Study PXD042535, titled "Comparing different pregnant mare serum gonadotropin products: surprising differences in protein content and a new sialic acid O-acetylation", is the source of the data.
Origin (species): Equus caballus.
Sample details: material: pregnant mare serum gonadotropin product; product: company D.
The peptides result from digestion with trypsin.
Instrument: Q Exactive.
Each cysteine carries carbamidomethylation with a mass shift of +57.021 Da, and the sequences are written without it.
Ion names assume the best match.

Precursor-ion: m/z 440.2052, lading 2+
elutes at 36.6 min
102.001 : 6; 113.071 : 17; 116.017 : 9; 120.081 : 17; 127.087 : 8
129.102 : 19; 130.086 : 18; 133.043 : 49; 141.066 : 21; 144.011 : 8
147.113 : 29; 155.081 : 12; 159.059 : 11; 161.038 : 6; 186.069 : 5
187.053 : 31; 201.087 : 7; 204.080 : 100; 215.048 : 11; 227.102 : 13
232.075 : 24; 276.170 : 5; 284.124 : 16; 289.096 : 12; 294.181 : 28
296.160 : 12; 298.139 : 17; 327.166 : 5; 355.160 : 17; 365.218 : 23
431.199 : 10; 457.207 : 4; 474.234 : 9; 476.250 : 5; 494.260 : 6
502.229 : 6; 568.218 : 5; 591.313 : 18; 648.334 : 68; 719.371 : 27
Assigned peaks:
204.080 a2
648.334 y6
133.043 a1
147.113 y1
294.181 y2
719.371 y7
232.075 b2
365.218 y3
129.102 y1-H2O
130.086 y1-NH3
591.313 y5
120.081 imm(F)
355.160 internal-AGPE
298.139 internal-PEA
284.124 internal-GPE
227.102 internal-PE
289.096 b3
155.081 internal-GP
296.160 y5++
431.199 p-H2O++
127.087 internal-GP-CO
201.087 internal-EA
494.260 y4
568.218 b6-H2O
276.170 y2-H2O
476.250 y4-H2O
Best match: CAGPEAFK
Probability: 99%
Mods: only the fixed ones
Chemical formula: C38H58N10O12S
Mass error: +0.2 ppm
Share of listed intensity explained: 79%
Taxon: Equus caballus
Precursor neutral mass: 878.396 Da
Stretches of unproven order: none